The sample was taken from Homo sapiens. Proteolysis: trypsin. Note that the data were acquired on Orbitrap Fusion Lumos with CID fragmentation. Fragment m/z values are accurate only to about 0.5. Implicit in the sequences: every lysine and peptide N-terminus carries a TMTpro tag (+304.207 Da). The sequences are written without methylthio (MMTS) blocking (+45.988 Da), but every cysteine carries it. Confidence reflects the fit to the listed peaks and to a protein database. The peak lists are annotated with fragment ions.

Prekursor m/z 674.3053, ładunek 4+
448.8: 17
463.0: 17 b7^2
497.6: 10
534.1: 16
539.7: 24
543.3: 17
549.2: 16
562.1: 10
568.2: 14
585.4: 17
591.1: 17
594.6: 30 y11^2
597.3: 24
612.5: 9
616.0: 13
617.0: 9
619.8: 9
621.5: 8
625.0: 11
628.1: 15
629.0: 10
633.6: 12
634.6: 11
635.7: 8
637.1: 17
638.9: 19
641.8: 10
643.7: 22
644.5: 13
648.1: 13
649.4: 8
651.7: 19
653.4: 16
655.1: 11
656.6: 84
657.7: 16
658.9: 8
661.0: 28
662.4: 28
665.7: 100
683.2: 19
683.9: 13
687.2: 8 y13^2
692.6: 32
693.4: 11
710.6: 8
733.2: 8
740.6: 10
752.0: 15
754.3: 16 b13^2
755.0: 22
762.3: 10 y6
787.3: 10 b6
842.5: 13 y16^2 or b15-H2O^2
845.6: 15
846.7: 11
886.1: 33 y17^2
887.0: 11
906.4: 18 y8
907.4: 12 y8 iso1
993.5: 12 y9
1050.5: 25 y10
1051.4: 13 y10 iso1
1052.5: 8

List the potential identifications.
HGSGSGHSSSHGQHGSGSSYSYSR
Posterior probability: 99%

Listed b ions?
b6, b7 and b13.

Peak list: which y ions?
y6, y8, y9, y10, y11, y13 and y17.

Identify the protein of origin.
Hornerin (HRNR, Q86YZ3), residues 312 to 335.